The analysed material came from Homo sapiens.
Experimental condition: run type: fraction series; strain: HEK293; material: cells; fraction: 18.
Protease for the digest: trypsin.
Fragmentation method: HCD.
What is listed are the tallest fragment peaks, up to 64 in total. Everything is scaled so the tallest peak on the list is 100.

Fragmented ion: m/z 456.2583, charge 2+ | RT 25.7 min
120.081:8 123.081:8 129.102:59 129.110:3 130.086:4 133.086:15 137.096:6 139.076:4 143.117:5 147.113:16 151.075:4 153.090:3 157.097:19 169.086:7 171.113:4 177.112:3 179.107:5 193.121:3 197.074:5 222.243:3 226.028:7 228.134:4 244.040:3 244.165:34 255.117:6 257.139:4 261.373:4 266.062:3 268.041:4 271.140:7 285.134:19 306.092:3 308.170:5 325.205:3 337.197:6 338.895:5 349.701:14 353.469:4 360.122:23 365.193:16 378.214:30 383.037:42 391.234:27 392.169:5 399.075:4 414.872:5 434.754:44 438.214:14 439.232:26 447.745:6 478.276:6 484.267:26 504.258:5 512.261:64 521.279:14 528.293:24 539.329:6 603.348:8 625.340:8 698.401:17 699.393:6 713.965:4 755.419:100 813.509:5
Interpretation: [Carbamyl]-LGGLHFPK
Probability correct: 0.99
Modifications: carbamylation on the N-terminus
Calculated mass: 910.5025 Da
Mass error: -0.5 ppm
Explained intensity: 51%
Bond coverage: 7 of 7
Protein's organism: Homo sapiens
Stretches of unproven order: none
What each peak is: 147.113 = y1, 244.165 = y2, 391.234 = y3, 528.293 = y4, 698.401 = y6, 349.701 = y6^2, 755.419 = y7, 378.214 = y7^2, 157.097 = b1, 271.140 = b3, 521.279 = b5, 130.086 = y1-NH3, 129.102 = a1, 447.745 = parent-NH3^2, 143.117 = internal GL-CO, 171.113 = internal GL, 228.134 = internal GGL, 257.139 = internal HF-CO, 285.134 = internal HF, 308.170 = internal GLH, 365.193 = internal GGLH, 120.081 = F immonium